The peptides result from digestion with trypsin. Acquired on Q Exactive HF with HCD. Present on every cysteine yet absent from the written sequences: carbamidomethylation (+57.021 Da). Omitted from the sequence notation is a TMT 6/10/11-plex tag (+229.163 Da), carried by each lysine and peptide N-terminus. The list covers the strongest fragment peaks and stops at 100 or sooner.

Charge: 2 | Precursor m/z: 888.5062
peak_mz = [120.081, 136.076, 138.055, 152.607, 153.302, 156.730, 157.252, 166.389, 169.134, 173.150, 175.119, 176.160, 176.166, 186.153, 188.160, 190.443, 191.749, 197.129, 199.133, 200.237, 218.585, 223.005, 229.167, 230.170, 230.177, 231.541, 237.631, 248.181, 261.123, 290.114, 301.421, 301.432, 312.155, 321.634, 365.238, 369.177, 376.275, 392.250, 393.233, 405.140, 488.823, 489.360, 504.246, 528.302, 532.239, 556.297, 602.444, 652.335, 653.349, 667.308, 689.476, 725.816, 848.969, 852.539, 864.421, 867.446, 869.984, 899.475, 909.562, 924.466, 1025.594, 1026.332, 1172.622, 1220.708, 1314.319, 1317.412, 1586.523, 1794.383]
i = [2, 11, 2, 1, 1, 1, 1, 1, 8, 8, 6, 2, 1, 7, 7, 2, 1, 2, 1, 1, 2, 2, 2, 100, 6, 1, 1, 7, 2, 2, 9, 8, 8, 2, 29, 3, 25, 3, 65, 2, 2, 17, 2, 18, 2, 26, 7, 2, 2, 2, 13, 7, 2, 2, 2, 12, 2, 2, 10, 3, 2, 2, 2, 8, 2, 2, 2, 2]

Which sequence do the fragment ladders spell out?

With m/z 888.5062 and charge 2+, the precursor has a neutral mass of 1774.998 Da.

Start at 19.018 (water plus a proton) and follow the y series from the C-terminus:
y1 376.275: +357.257 = K(+229.16)
y2 489.360: +113.085 = L/I
y3 602.444: +113.084 = L/I
y4 689.476: +87.032 = S
y5 852.539: +163.063 = Y
y6 909.562: +57.023 = G
y? 1220.708: +311.146 = an unassigned stretch
Beyond the last y ion, up to the whole peptide (MH+): 555.30 = maybe Y + Y, after taking off the terminal +229.16

For the b series, read from the N-terminus and start from a proton (1.007):
b1 393.233: +392.226 = Y with the terminal +229.16
b2 556.297: +163.064 = Y
b3 653.349: +97.052 = P
b5 867.446: +214.097 = a gap that may be D + V (this step gives no order)
b6 924.466: +57.020 = G

Together the steps give YYP[214.097 Da]GYSLLK, with each open stretch written as its mass. Mass does not tell L from I, so L stands for either.

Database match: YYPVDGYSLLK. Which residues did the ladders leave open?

Gap 214.097 -> VD (214.095)
The peptide's calculated mass is 1774.991 Da.

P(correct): 0.99
What each peak is:
ion	m/z
intact tag	230.170
b1	393.233
a1	365.238
b2	556.297
y1	376.275
a2	528.302
y2	489.360
y4	689.476
b5	867.446
imm. Y	136.076
y6	909.562
int. PVD	312.155
y9	1220.708
int. PV-28	169.134
y3	602.444
b6	924.466
int. PVDG	369.177
int. PV	197.129
y5	852.539
int. PVDGY	532.239
b3	653.349
int. YP	261.123